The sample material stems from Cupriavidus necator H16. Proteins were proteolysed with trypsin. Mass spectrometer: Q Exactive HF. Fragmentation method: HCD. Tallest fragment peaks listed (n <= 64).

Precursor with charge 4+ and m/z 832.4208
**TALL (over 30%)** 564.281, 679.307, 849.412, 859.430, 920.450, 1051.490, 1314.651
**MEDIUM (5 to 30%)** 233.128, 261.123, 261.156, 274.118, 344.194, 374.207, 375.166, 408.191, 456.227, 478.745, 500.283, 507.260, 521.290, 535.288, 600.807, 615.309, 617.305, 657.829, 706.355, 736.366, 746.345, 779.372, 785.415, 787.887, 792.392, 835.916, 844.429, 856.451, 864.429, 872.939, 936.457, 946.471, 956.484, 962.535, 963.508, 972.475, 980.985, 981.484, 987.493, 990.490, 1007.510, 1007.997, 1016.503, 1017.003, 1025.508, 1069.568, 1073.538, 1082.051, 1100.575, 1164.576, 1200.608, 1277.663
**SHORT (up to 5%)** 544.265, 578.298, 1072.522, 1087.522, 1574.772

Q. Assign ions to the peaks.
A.
internal-PY-28 233.13
internal-PY 261.12
y2 261.16
y3-64 344.19
internal-PYL 374.21
internal-NPY 375.17
y3 408.19
internal-PLMN 456.23
b8^2 478.75
b4 500.28
y4 507.26
b9^2 535.29
y5 564.28
internal-PYLGF 578.30
b10^2 600.81
y6-64 615.31
b11^2 657.83
y6 679.31
b12^2 706.36
b13-17^2 779.37
y8-64 785.42
b13^2 787.89
y7 792.39
b14-17^2 835.92
b14^2 844.43
y8 849.41
y9-64 856.45
b7 859.43
b15-17^2 864.43
b15^2 872.94
y9 920.45
b16^2 946.47
b8 956.48
b17-18^2 980.99
b17-17^2 981.48
y10-64 987.49
b18-18^2 1016.50
b18-17^2 1017.00
b18^2 1025.51
y10 1051.49
b9 1069.57
b19-17^2 1073.54
b19^2 1082.05
y11-64 1100.58
y11 1164.58
b10 1200.61
y12 1277.66
b11 1314.65
b13 1574.77

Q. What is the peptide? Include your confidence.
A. IETRFPDPLMNPYLGFSALLMAGLDGVM(+15.99)NK (prob. 0.99)

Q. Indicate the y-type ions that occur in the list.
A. y2, y3, y4, y5, y6, y7, y8, y9, y10, y11 and y12.

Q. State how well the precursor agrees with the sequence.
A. We calculate m/z 832.4210, so the error is -0.2 ppm.